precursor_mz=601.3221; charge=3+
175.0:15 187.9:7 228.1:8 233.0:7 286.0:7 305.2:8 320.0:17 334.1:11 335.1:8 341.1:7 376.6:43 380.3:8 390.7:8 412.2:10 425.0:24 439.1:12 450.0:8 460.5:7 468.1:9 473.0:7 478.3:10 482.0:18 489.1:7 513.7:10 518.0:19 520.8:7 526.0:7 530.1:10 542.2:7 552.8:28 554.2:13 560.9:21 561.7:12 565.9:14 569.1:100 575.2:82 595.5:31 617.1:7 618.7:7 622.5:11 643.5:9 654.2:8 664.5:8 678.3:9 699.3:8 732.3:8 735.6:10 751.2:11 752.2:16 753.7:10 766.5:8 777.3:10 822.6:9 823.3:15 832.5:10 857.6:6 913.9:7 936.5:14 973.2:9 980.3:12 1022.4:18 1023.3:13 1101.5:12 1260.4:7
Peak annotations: y(1) 175.0; y(3) 450.0; y(6) 751.2; y(6)++ 376.6; y(7)++ 412.2; y(8)++ 468.1; y(9) 1022.4; b(3)++ 334.1; b(4)++ 390.7; b(6) 980.3; b(7)++ 526.0; y(2)-NH3 286.0; b(2)-H3PO4++ 228.1; b(8)-H3PO4++ 520.8; b(8)-H2O++ 560.9; parent-H2O+++ 595.5; y(9) M+1 1023.3
Match: [+229.1629]-RS[+79.9663]NLSLASLTFQR (prob. 98%)
Formula: C72[13C]4H130N22[15N]O25P; Monoisotopic mass: 1800.9450 Da; Precursor error: -0.3 ppm; Bonds covered: 7 of 12; Taxon: Homo sapiens; Observed mass: 1800.944 Da; Stretches of unproven order: R1-N3, S8-T10, F11-Q12

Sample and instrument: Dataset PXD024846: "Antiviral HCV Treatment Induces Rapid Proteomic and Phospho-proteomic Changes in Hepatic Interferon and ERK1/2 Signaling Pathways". The sample was sourced from Homo sapiens. The sample: material: liver biopsy; clinical group: chronic hepatitis C virus infection; treatment: before and after direct-acting antiviral therapy mixed in TMT plex. The measurements were made on Orbitrap Fusion. Fragment masses are of low resolution, good to about 0.5 m/z.